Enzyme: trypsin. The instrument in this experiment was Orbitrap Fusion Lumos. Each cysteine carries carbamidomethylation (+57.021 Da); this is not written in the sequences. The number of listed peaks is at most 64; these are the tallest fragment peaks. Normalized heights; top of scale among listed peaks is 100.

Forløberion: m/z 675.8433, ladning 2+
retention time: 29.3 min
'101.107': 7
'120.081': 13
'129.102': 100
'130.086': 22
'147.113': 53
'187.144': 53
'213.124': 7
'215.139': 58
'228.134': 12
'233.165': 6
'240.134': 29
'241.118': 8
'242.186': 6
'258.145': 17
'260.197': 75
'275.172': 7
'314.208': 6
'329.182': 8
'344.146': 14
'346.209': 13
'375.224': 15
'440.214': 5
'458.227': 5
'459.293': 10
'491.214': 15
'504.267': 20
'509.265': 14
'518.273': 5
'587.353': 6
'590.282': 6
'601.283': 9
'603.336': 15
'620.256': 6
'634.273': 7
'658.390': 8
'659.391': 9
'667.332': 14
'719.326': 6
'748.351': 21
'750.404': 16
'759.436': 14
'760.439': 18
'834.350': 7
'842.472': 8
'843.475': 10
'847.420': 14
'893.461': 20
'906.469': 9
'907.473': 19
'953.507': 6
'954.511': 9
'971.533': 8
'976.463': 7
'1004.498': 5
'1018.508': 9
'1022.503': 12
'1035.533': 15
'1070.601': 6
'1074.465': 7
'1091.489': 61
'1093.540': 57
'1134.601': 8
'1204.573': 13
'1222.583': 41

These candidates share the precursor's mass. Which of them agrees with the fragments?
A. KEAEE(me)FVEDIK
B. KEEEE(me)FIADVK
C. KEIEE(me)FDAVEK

Candidate A. b and y ions matched: 19 for A, 5 for B and 7 for C.

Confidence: highly likely
Fragment ions:
147.113: y1
260.197: y2
375.224: y3
504.267: y4
603.336: y5
750.404: y6
893.461: y7
1022.503: y8
1093.540: y9
1222.583: y10
258.145: b2
329.182: b3
458.227: b4
601.283: b5
748.351: b6
847.420: b7
976.463: b8
1091.489: b9
1204.573: b10
129.102: y1-H2O
130.086: y1-NH3
242.186: y2-H2O
1004.498: y8-H2O
240.134: b2-H2O
241.118: b2-NH3
440.214: b4-H2O
1074.465: b9-NH3
101.107: a1
667.332: p-NH3^2
344.146: int AEE(me)
491.214: int AEE(me)F
120.081: Imm-F